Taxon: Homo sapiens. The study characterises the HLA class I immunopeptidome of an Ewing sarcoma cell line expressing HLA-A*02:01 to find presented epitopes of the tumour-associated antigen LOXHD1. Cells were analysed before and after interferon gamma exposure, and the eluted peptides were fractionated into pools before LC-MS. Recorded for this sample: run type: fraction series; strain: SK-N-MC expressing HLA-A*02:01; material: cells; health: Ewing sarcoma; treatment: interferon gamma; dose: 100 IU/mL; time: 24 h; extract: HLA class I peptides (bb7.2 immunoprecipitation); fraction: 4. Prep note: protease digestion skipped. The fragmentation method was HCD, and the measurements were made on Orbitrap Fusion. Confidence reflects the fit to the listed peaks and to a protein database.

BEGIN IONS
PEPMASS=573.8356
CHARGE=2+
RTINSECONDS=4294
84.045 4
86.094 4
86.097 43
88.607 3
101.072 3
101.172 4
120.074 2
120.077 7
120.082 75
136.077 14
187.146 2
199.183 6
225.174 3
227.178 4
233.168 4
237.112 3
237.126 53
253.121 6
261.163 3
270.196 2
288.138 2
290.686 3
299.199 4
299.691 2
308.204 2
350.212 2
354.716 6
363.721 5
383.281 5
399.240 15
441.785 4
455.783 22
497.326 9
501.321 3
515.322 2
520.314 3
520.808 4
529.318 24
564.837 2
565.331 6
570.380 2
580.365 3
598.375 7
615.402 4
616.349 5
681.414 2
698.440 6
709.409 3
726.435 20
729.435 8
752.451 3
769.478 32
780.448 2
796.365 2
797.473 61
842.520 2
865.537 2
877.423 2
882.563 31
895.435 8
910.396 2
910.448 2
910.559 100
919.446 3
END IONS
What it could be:
#1 RLINTQAIFA	99%
Modified residues: none | Molecular formula: C52H87N15O14 | Monoisotopic mass: 1145.6557 Da | Share of listed intensity explained: 83% | Cleavages seen: 8 of 9 | Protein match: Deoxyhypusine synthase (DHPS, P49366) | Order not fixed by the main ion series: R1-L2
Fragment ions: 237.126 = y(2), 350.212 = y(3), 270.196 = b(2), 383.281 = b(3), 497.326 = b(4), 598.375 = b(5), 299.691 = b(5)++, 726.435 = b(6), 363.721 = b(6)++, 797.473 = b(7), 399.240 = b(7)++, 910.559 = b(8), 455.783 = b(8)++, 529.318 = b(9)++, 580.365 = b(5)-H2O, 290.686 = b(5)-H2O++, 709.409 = b(6)-NH3, 354.716 = b(6)-H2O++, 780.448 = b(7)-NH3, 520.314 = b(9)-H2O++, 520.808 = b(9)-NH3++, 570.380 = a(5), 698.440 = a(6), 769.478 = a(7), 882.563 = a(8), 564.837 = prec-H2O++, 565.331 = prec-NH3++, 199.183 = int(LI-CO), 227.178 = int(LI), 233.168 = int(IF-CO), 261.163 = int(IF), 84.045 = Q-NH3 immonium, 86.097 = L/I immonium, 101.072 = Q immonium, 120.082 = F immonium